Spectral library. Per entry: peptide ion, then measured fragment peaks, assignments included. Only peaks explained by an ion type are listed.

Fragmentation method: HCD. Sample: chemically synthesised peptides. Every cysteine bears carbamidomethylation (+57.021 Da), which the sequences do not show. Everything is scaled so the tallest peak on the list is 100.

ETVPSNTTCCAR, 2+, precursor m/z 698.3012
157.097	5	int. PS-CO
175.117	5	y1
185.091	9	int. PS
213.086	33	b2-H2O
231.096	12	b2
312.154	9	b3-H2O
524.714	11	y9-H2O 2+
525.206	9	y9-NH3 2+
533.724	37	y9 2+
667.265	8	y5
768.310	11	y6
882.358	12	y7
969.382	16	y8
1049.416	7	y9-NH3
1066.439	100	y9
Est. probability: 0.99

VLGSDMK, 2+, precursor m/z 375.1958
104.052	13	immonium M
129.102	36	y1-H2O
130.086	17	y1-NH3
147.113	55	y1
185.164	100	a2
213.159	14	b2
242.077	34	int. GSD-H2O
260.086	45	int. GSD
260.140	8	y2-H2O
278.152	89	y2
373.169	10	int. LGSD
391.128	7	int. GSDM
393.182	16	y3
480.210	15	y4
537.232	85	y5
632.306	7	y6-H2O
650.316	49	y6
Est. probability: 0.99

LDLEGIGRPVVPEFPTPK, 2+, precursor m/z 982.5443
120.080	8	immonium F
129.102	13	y1-H2O
147.113	9	y1
226.154	16	y2-H2O
227.101	14	int. PE
244.164	100	y2
424.255	18	y4-H2O
442.266	22	y4
589.334	17	y5
747.422	13	y14 2+
815.427	25	y7
854.474	11	b8
868.476	18	y16 2+
973.547	9	parent-H2O 2+
974.033	25	parent-NH3 2+
1149.654	28	b11
1323.724	9	y12
1375.757	33	b13
1494.818	19	a14
1522.836	32	b14
1720.903	13	b16
Est. probability: 0.99